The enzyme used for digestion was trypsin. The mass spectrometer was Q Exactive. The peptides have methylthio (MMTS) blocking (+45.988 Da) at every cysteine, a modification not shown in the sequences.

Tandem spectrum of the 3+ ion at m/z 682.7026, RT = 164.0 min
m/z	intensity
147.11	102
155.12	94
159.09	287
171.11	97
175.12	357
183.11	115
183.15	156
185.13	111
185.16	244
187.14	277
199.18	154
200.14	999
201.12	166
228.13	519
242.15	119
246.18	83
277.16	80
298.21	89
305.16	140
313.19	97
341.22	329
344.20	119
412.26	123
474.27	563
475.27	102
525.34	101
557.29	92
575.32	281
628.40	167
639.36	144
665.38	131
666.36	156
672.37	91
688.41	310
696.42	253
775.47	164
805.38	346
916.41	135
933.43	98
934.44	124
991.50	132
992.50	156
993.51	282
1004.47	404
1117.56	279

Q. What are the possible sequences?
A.
#1 NILALYLQLAQDDTPMVK	almost certain, 99%

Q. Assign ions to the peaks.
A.
y1 147.11
y2 246.18
y4 474.27
y5 575.32
y7 805.38
y8 933.43
y9 1004.47
y10 1117.56
b2 228.13
b3 341.22
b4 412.26
b5 525.34
b6 688.41
y8-NH3 916.41
a2 200.14
LA internal 185.13
LQ internal 242.15
ILA internal 298.21
QLA internal 313.19

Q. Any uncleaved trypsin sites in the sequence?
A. Zero.

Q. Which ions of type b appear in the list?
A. b2, b3, b4, b5 and b6.

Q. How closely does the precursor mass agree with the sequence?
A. Calculation gives m/z 682.7028, hence an error of -0.4 ppm.